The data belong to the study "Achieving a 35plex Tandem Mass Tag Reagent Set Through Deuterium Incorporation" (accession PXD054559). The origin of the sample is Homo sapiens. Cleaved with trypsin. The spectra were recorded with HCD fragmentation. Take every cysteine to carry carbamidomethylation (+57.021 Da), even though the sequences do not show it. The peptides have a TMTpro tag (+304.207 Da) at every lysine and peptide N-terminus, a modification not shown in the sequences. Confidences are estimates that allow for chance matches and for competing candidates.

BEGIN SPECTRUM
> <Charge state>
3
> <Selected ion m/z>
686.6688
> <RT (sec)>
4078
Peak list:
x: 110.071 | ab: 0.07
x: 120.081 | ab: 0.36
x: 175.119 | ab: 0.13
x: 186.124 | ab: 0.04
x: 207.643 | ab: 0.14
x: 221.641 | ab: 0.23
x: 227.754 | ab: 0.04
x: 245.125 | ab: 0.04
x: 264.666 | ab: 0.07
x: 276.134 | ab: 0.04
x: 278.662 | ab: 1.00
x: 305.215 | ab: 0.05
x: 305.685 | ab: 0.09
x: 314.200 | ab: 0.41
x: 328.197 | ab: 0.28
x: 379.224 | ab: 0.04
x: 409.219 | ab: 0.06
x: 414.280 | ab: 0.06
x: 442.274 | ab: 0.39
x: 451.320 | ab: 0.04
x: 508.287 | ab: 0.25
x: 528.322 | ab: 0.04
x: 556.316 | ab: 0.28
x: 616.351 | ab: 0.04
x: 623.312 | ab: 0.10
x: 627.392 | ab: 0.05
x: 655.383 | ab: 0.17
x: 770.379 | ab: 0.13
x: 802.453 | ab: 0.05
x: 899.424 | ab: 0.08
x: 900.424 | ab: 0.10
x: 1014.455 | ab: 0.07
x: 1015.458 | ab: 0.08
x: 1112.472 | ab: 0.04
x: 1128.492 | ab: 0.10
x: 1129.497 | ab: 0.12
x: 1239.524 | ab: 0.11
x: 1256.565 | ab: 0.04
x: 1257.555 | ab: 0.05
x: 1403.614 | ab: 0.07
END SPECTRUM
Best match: HNVFQNDEFDVFSR
Reliability: secure
Lower-ranked matches: none in contention
Modified residues: only the fixed ones
Chemical formula: C86[13C]7H133N23[15N]2O28
Calculated mass: 2056.9927 Da
Matched intensity: 80%
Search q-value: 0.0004
Protein match: Activating signal cointegrator 1 complex subunit 2 (ASCC2, Q9H1I8)
Position in protein: 537-550
Protein's organism: Homo sapiens
Residues whose order the peaks leave open: F12-S13
Assignments: 110.071 [H immonium], 120.081 [F immonium], 175.119 [y1], 221.641 [b1^2+], 245.125 [y2-17], 276.134 [FQ internal], 278.662 [b2^2+], 305.215 [whole tag], 328.197 [b3^2+], 409.219 [y3], 414.280 [a1], 442.274 [b1], 508.287 [y4], 528.322 [a2], 556.316 [b2], 623.312 [y5], 627.392 [a3], 655.383 [b3], 770.379 [y6], 802.453 [b4], 899.424 [y7], 1014.455 [y8], 1015.458 [y8 13C], 1128.492 [y9], 1129.497 [y9 13C], 1239.524 [y10-17], 1256.565 [y10], 1403.614 [y11]